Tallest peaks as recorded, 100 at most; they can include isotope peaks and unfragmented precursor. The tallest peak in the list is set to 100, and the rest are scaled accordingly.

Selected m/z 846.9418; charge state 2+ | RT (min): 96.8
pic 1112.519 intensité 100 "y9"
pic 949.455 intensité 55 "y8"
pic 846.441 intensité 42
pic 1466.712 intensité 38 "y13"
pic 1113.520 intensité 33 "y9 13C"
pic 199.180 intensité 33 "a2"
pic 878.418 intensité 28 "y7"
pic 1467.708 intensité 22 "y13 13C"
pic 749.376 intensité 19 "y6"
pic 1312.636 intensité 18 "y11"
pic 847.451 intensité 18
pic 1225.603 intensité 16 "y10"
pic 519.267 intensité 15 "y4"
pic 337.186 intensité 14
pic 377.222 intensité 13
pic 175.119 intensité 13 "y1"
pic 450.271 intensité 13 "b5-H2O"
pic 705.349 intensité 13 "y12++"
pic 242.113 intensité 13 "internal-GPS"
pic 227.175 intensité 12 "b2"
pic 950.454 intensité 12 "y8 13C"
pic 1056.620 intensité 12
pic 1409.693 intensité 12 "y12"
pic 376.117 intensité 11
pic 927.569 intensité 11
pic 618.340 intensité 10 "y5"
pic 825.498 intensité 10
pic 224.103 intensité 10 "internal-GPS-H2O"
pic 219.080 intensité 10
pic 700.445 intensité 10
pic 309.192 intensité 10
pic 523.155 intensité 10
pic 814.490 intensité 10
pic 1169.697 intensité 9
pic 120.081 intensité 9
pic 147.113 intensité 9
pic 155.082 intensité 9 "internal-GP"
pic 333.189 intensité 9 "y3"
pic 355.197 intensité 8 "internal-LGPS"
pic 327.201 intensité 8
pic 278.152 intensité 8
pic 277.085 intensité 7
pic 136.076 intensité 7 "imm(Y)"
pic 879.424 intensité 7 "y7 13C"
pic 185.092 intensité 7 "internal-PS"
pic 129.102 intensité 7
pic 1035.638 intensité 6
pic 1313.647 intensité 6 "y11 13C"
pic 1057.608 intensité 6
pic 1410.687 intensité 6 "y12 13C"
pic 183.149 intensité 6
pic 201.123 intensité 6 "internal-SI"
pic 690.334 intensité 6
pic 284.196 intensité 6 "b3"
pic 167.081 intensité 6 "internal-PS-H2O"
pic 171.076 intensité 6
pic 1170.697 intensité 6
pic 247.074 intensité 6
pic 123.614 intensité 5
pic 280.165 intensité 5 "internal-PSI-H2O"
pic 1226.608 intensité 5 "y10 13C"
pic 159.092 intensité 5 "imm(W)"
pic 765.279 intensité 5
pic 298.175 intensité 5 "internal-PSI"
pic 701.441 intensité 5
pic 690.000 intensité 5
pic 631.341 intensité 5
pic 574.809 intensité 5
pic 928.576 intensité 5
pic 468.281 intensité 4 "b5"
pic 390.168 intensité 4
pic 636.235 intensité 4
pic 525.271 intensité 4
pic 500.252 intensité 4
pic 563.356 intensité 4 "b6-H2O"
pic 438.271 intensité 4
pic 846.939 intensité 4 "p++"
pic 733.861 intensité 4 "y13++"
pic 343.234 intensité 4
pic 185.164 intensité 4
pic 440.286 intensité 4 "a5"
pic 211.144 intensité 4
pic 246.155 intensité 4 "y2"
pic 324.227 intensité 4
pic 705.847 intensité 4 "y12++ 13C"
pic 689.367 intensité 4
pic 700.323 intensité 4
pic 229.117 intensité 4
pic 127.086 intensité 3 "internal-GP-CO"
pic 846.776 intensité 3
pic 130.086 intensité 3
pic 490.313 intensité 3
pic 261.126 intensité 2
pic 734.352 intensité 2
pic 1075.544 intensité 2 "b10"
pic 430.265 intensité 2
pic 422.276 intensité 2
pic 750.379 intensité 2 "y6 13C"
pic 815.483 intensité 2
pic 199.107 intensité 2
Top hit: ILGPSIYAEMVWSAR
Assignment confidence: high, 99%
Modifications: none; Formula: C78H121N19O21S; Precursor error: -0.9 ppm; Matched intensity: 62%; Backbone bonds with an ion: 13 of 14; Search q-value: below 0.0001; From protein: Chromosome partitioning protein (Pden_3887, A1B8V9); Position in protein: 142-156; Measured neutral mass: 1691.869 Da; Order taken from the database: none
Probable second peptide in the scan: DMEM[Oxidation]LEINPLIVMK, charge 2, m/z 846.42; its peaks: 147.113 y1; 247.074 b2; 278.152 y2; 376.117 b3; 377.222 y3; 523.155 b4; 636.235 b5; 700.445 y6; 765.279 b6; 814.490 y7; 927.569 y8; 1169.697 y10

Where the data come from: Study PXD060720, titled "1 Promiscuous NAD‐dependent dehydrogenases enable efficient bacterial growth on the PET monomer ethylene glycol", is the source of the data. Taxon: Paracoccus denitrificans SD1. Proteolysis: trypsin. Note that the data were acquired on Orbitrap Exploris 480 with HCD fragmentation.